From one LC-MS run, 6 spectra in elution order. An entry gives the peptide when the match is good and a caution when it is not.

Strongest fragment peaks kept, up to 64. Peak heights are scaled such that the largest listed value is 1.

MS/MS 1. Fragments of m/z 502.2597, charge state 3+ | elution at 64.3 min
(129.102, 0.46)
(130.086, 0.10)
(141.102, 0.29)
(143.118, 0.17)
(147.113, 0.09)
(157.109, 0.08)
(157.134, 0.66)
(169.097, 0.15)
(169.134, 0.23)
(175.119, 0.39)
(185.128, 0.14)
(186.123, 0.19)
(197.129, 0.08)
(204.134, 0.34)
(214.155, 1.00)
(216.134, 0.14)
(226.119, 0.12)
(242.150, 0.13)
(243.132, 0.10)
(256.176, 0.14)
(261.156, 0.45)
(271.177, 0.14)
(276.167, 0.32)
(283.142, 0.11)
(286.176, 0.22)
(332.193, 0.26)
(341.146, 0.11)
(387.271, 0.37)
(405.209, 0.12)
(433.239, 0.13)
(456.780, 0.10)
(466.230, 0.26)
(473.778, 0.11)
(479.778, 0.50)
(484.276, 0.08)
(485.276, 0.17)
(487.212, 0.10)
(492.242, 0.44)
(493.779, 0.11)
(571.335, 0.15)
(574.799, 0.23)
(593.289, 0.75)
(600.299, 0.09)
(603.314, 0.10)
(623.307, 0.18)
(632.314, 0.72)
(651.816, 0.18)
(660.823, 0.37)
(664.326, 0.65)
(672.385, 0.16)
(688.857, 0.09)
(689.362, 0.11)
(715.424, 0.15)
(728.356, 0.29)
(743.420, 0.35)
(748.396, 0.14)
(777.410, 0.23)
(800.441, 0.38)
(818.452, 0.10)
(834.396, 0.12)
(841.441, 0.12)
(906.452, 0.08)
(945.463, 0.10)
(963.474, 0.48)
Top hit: (cam)-AIDGKGEIATSETR - toss-up, 40%; or AIDGK(cam)GEIATSETR - long shot, 30%; or another sequence or form - long shot, 30%
Too few site-determining ions to place the modification firmly.
Annotated peaks, assuming the first:
* 157.109 = y1-H2O+
* 157.134 = int. IA-CO
* 175.119 = y1+
* 185.128 = int. IA
* 186.123 = int. GK
* 214.155 = a2+
* 242.150 = b2+
* 243.132 = int. EI
* 276.167 = y2+
* 286.176 = int. IAT
* 405.209 = y3+
* 492.242 = y4+
* 574.799 = y11++
* 593.289 = y5+
* 623.307 = y12-H2O++
* 632.314 = y12++
* 664.326 = y6+
* 688.857 = y13++
* 689.362 = y13++ isotope
* 728.356 = b7+
* 777.410 = y7+
* 841.441 = b8+
* 906.452 = y8+
* 945.463 = y9-H2O+
* 963.474 = y9+

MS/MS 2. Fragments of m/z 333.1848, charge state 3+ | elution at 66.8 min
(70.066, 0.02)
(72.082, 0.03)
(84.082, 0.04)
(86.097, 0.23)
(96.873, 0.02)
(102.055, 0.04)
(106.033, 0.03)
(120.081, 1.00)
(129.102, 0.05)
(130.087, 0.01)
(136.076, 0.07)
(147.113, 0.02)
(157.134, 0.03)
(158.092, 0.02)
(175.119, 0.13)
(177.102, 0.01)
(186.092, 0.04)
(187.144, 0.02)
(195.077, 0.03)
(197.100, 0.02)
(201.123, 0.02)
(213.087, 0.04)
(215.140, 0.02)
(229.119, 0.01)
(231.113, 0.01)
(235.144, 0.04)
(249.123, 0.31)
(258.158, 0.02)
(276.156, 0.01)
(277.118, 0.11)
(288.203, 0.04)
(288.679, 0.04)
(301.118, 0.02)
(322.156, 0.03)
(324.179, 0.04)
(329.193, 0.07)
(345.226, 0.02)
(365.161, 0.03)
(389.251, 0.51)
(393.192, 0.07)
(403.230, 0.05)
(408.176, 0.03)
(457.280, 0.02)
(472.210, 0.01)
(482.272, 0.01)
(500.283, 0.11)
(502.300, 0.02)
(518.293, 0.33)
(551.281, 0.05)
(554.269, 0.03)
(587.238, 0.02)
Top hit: not identified

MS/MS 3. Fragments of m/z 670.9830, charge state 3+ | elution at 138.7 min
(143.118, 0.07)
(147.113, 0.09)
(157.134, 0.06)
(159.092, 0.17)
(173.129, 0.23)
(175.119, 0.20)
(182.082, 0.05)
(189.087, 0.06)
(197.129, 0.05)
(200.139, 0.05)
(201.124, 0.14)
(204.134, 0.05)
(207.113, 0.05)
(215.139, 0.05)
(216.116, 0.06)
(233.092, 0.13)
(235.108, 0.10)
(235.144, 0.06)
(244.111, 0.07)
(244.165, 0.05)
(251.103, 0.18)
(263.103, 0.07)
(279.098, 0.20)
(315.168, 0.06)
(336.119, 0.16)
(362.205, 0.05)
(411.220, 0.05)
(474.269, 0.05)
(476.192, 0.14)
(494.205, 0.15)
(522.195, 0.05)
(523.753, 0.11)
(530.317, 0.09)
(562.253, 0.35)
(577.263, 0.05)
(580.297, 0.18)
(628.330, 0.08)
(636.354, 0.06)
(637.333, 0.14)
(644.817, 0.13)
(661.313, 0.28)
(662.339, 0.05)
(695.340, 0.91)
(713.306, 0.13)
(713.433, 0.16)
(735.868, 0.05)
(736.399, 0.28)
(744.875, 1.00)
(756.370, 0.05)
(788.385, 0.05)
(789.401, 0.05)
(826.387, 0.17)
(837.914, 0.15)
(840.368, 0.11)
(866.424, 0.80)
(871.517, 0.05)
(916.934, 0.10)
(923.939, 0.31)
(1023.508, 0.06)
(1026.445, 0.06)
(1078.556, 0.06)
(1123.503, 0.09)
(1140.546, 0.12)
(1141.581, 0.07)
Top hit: YDGWVTELGESQDAQRR at M+1 - near certain, 99%
Annotated peaks:
* 159.092 = Imm-W
* 173.129 = int. VT-CO
* 175.119 = y1+
* 201.124 = int. VT
* 251.103 = a2+
* 279.098 = b2+
* 336.119 = b3+
* 494.205 = a4+
* 522.195 = b4+
* 523.753 = y9++
* 530.317 = y4+
* 580.297 = y10++
* 644.817 = y11++
* 695.340 = y12++
* 735.868 = y13-H2O++
* 744.875 = y13++
* 756.370 = y6-NH3+
* 837.914 = y14++
* 866.424 = y15++
* 923.939 = y16++
* 1141.581 = y10-H2O+

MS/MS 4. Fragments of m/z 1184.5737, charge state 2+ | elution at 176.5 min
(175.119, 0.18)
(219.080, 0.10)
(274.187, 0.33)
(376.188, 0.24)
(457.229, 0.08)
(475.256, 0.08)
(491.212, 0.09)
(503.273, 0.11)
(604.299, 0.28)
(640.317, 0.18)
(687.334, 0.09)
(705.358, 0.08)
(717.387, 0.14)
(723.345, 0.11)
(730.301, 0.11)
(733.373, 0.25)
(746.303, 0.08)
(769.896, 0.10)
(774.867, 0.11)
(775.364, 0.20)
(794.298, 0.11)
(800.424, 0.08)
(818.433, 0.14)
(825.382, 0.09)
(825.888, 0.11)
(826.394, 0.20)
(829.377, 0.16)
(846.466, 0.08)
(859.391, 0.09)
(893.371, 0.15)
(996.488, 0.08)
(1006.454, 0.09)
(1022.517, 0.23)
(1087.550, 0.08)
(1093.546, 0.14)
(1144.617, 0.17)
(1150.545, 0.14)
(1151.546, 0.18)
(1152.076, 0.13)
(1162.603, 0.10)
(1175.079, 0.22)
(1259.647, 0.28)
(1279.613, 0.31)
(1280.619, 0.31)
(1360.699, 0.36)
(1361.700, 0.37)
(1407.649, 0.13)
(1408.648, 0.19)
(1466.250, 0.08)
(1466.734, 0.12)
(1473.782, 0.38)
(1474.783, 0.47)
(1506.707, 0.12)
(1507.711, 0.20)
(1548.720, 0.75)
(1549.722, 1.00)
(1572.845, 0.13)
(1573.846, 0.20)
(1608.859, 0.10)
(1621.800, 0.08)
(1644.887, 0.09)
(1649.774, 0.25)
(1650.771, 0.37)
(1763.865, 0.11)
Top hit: LFDVEITPGDGEAPVWHNDVR at M+2 - near certain, 99%
Annotated peaks:
* 175.119 = y1+
* 274.187 = y2+
* 376.188 = b3+
* 457.229 = int. DVEI
* 475.256 = b4+
* 491.212 = int. FDVE
* 604.299 = b5+
* 640.317 = y5+
* 717.387 = b6+
* 774.867 = y14++
* 775.364 = y14++ isotope
* 800.424 = b7-H2O+
* 818.433 = b7+
* 825.382 = y15++
* 825.888 = y15++ isotope
* 826.394 = y6+
* 1022.517 = y8+
* 1087.550 = b10+
* 1093.546 = y9+
* 1175.079 = parent-NH3++
* 1279.613 = y11+
* 1280.619 = y11+ isotope
* 1548.720 = y14+
* 1549.722 = y14+ isotope
* 1649.774 = y15+
* 1650.771 = y15+ isotope

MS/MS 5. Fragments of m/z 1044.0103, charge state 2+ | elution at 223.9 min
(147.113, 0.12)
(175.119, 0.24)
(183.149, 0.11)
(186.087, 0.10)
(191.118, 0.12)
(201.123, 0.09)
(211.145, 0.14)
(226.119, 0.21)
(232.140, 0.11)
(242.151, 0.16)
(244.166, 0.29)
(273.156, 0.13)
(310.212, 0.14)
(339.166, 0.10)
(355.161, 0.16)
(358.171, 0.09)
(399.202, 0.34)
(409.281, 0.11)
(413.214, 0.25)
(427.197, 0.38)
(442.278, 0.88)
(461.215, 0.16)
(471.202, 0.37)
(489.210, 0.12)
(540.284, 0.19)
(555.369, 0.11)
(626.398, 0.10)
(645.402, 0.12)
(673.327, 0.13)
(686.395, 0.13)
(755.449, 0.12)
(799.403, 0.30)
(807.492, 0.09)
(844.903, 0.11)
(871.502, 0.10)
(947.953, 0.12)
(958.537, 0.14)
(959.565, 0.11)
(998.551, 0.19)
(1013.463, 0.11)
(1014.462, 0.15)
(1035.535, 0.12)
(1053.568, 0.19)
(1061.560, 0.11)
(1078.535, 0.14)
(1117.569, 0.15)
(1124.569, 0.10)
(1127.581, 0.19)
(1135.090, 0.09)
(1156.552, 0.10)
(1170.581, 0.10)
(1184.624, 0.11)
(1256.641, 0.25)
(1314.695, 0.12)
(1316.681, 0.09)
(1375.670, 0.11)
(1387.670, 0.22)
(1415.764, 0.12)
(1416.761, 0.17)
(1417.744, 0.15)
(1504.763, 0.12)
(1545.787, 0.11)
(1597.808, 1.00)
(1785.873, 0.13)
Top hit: GSGVGMPLMEEGWEALPIGR at M+1 - near certain, 99%
Annotated peaks:
* 175.119 = y1+
* 232.140 = y2+
* 358.171 = b5+
* 442.278 = y4+
* 471.202 = b6-H2O+
* 489.210 = b6+
* 555.369 = y5+
* 626.398 = y6+
* 755.449 = y7+
* 799.403 = y14++
* 998.551 = y9+
* 1127.581 = y10+
* 1256.641 = y11+
* 1387.670 = y12+
* 1597.808 = y14+
* 1785.873 = y16+

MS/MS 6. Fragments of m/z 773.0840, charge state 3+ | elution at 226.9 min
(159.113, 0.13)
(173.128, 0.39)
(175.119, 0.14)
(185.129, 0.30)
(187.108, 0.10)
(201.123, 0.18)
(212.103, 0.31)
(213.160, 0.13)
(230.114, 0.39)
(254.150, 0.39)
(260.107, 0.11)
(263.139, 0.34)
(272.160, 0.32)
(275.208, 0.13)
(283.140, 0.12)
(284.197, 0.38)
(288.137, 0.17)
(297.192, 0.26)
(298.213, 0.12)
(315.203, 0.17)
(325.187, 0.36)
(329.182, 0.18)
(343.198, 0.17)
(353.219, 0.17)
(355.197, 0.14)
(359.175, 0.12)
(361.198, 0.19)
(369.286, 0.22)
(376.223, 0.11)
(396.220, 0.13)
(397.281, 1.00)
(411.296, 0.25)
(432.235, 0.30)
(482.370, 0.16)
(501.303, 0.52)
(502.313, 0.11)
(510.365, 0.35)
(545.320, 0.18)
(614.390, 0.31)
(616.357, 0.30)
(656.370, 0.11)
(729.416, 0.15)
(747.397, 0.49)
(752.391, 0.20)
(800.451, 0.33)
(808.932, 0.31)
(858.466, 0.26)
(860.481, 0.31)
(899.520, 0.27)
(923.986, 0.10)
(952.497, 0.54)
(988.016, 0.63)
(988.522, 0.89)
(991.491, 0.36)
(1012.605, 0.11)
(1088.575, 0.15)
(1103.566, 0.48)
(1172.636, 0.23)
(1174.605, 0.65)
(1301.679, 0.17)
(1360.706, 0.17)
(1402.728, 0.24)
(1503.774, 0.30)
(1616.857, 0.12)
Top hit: AASIAGMVLTTEC(cam)IVADLPEKK - very likely, 90%
Annotated peaks:
* 212.103 = b3-H2O+
* 230.114 = b3+
* 254.150 = int. ASI-H2O
* 260.107 = int. AGM
* 272.160 = int. ASI
* 275.208 = y2+
* 284.197 = int. IVA
* 288.137 = int. GMV
* 315.203 = a4+
* 325.187 = b4-H2O+
* 329.182 = int. SIAG
* 343.198 = b4+
* 355.197 = int. PEK
* 359.175 = int. AGMV
* 396.220 = b5-H2O+
* 501.303 = y4+
* 614.390 = y5+
* 729.416 = y6+
* 752.391 = y13++
* 800.451 = y7+
* 808.932 = y14++
* 858.466 = y15++
* 899.520 = y8+
* 923.986 = y16++
* 952.497 = y17++
* 988.016 = y18++
* 988.522 = y18++ isotope
* 1012.605 = y9+
* 1172.636 = y10+
* 1301.679 = y11+
* 1402.728 = y12+
* 1503.774 = y13+
* 1616.857 = y14+

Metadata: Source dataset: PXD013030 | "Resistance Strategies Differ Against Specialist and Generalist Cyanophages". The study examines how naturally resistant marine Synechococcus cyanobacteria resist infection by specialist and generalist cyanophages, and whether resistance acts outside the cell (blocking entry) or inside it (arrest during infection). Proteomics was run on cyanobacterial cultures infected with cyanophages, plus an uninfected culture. Proteolysis was carried out with trypsin. Setup: Q Exactive, HCD.